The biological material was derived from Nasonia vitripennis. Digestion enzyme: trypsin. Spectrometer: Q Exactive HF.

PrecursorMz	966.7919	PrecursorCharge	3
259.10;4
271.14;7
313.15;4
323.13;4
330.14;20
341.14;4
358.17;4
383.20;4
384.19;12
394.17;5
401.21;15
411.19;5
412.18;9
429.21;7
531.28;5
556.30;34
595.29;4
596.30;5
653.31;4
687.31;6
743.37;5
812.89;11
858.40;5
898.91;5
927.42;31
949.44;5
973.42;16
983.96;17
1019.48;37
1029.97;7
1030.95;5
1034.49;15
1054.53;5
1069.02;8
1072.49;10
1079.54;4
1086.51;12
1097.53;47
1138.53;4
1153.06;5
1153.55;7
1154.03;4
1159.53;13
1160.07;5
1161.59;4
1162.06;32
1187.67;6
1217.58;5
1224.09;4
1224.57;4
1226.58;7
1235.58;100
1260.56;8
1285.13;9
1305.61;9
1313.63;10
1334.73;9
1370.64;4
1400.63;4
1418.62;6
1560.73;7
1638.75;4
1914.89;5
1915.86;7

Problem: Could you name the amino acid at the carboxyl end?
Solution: Arginine (R)

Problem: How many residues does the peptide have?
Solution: Residues: 27.

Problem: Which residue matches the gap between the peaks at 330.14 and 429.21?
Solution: Gap of 99.07 observed, consistent with residue mass 99.07 for valine (V).

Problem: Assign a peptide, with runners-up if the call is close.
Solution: ASNGVFEGVAIGGDRYPGTTFMDHIMR
Assignment confidence: firm, 99%
Other contenders: -

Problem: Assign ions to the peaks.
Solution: 259.10 -> SNG internal | 271.14 -> NGV internal | 330.14 -> b4 | 358.17 -> SNGV internal | 401.21 -> a5 | 411.19 -> b5-18 | 412.18 -> b5-17 | 429.21 -> b5 | 556.30 -> y4 | 653.31 -> y11^2+ | 687.31 -> b7-18 | 812.89 -> y13^2+ | 898.91 -> y15^2+ | 927.42 -> y16^2+ | 949.44 -> y7 | 983.96 -> y17^2+ | 1019.48 -> y18^2+ | 1069.02 -> y19^2+ | 1097.53 -> y20^2+ | 1153.06 -> y21-18^2+ | 1153.55 -> y21-17^2+ | 1162.06 -> y21^2+ | 1226.58 -> y22-18^2+ | 1235.58 -> y22^2+ | 1285.13 -> y23^2+ | 1305.61 -> y11 | 1313.63 -> y24^2+ | 1370.64 -> y25^2+

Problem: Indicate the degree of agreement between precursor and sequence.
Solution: Theoretical m/z 966.7936; mass error -1.7 ppm.

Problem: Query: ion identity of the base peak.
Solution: Peak at m/z 1235.58, assigned y22^2+: the last 22 residues (FEGVAIGGDRYPGTTFMDHIMR), charge 2+.